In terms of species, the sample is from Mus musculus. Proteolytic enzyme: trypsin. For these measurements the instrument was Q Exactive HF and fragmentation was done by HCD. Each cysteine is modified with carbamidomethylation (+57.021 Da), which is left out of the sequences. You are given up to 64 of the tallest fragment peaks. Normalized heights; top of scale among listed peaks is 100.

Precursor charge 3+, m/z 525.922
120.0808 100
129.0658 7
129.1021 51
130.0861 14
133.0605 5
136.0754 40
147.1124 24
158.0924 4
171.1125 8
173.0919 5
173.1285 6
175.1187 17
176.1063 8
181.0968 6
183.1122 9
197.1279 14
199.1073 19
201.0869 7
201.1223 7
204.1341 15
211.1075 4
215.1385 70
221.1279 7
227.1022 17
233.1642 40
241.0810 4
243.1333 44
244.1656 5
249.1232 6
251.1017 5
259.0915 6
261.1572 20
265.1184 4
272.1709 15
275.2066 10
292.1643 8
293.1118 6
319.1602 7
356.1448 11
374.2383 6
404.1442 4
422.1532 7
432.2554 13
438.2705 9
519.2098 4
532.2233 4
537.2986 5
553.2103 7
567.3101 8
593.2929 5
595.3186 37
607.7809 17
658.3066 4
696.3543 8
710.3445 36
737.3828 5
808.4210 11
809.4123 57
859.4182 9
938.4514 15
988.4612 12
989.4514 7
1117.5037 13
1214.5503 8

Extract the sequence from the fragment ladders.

Since the precursor at m/z 525.922 has charge 3+, its neutral mass is 1574.744 Da.

Reading from the C-terminal end, the y series starts at water plus a proton (19.018):
y1 147.1124: +128.0946 = K
y2 275.2066: +128.0942 = K
y3 438.2705: +163.0639 = Y
y4 567.3101: +129.0396 = E
y5 696.3543: +129.0442 = E
y6 859.4182: +163.0639 = Y
y7 988.4612: +129.0430 = E
y8 1117.5037: +129.0425 = E
y9 1214.5503: +97.0466 = P
From the end of the y ladder to the whole peptide (MH+): 361.20 = residues left unassigned

The steps fix (361.20 Da)PEEYEEYKK, where a mass stands for residues that they leave open.

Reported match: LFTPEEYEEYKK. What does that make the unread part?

LFT accounts for the 361.20 gap (calc. 361.200).
Peptide mass: 1574.750 Da (calculated).

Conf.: near certain, 99%
Marked peaks: 120.0808 = F immonium, 129.1021 = y(1)-H2O, 130.0861 = y(1)-NH3, 136.0754 = Y immonium, 147.1124 = y(1), 233.1642 = a(2), 261.1572 = b(2), 275.2066 = y(2), 356.1448 = internal-PEE, 404.1442 = internal-EEY-H2O, 422.1532 = internal-EEY, 438.2705 = y(3), 519.2098 = internal-PEEY, 567.3101 = y(4), 607.7809 = y(9)++, 658.3066 = y(10)++, 696.3543 = y(5), 859.4182 = y(6), 988.4612 = y(7), 1117.5037 = y(8), 1214.5503 = y(9)